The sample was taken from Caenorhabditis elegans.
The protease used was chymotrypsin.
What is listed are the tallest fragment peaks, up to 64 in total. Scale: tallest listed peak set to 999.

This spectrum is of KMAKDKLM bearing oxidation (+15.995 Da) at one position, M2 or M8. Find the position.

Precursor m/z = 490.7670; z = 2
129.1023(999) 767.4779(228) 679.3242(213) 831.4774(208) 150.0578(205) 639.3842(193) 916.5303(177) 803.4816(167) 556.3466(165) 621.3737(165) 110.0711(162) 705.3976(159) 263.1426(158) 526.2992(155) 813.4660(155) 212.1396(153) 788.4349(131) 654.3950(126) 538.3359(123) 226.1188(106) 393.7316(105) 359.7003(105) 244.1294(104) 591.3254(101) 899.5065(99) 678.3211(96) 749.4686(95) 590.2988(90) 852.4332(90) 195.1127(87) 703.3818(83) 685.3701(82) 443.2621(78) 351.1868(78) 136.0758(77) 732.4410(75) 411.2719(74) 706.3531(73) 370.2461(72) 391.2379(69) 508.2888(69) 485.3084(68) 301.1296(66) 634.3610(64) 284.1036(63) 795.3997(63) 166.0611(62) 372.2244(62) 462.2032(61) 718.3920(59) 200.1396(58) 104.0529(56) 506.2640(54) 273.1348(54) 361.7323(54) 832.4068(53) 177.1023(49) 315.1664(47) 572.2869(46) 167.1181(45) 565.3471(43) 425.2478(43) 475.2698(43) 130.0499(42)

Site = M2; peptide = KM(ox)AKDKLM. What is seen for y1 at 150.0578, y6 at 705.3976 and b7 at 831.4774 fits M2 and does not fit M8.

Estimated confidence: firm
Ions assigned: b7-64 767.4779, b7 831.4774, y1 150.0578, a7 803.4816, y6 705.3976, y2 263.1426, b5-64 526.2992, b7-18 813.4660, b2-64 212.1396, y7-64 788.4349, b6-64 654.3950, b6(2+) 359.7003, b5 590.2988, y7 852.4332, int(AKDK) 443.2621, b6-17(2+) 351.1868, b4-64 411.2719, y3 391.2379, int(KDKL) 485.3084, y5 634.3610, int(KDK) 372.2244, int(M(ox)AKD) 462.2032, b6 718.3920, imm M 104.0529, y4 506.2640, int(AKD) 315.1664, b5-18 572.2869, b4 475.2698